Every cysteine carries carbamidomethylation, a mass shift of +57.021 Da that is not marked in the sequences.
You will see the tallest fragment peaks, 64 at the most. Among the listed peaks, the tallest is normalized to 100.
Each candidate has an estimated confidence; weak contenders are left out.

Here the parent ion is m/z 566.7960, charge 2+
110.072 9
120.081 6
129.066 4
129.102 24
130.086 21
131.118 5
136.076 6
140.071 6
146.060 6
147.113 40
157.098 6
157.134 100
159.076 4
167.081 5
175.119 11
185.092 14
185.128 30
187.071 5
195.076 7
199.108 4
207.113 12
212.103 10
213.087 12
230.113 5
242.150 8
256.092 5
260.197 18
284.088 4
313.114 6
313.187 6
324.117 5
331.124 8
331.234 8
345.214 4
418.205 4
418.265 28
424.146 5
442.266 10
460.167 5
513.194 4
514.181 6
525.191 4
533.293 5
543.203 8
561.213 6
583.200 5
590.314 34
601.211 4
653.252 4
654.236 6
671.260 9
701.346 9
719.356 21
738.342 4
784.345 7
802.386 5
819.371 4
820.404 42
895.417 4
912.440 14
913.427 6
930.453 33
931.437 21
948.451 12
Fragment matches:
| m/z | ion |
|---|---|
| 147.113 | y1+ |
| 260.197 | y2+ |
| 331.234 | y3+ |
| 418.265 | y4+ |
| 533.293 | y5+ |
| 590.314 | y6+ |
| 719.356 | y7+ |
| 820.404 | y8+ |
| 185.128 | b2+ |
| 313.187 | b3+ |
| 129.102 | y1-H2O+ |
| 130.086 | y1-NH3+ |
| 701.346 | y7-H2O+ |
| 802.386 | y8-H2O+ |
| 930.453 | y9-H2O+ |
| 931.437 | y9-NH3+ |
| 784.345 | b8-H2O+ |
| 157.134 | a2+ |
| 159.076 | internal SA |
| 187.071 | internal EG |
| 212.103 | internal QT-H2O |
| 230.113 | internal QT |
| 242.150 | internal LQ |
| 331.124 | internal GDSA |
Suggested sequence: ALQTEGDSAIK
Match confidence: high
Modifications: none; Theoretical neutral mass: 1131.5772 Da; Mass error: +0.2 ppm; Backbone bonds with an ion: 9 of 10; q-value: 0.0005; Neutral mass: 1131.577 Da

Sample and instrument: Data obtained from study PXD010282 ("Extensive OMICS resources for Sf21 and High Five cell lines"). Organisms in this study: Spodoptera frugiperda and Trichoplusia ni. Proteogenomic resource study building genome assemblies and gene predictions for the insect cell lines Sf21 (Spodoptera frugiperda) and High Five (Trichoplusia ni). Deep proteomes of each cell line were acquired to validate predicted genes; there is no experimental treatment. Sample details: strain: Sf21; material: cells; extract: tryptic peptides, high pH reversed-phase prefractionated; method: MaxQuant Andromeda peak list, HCD FTMS. The sample was digested using trypsin. Where isotope peaks gave a fragment's charge, it was converted to its singly charged m/z.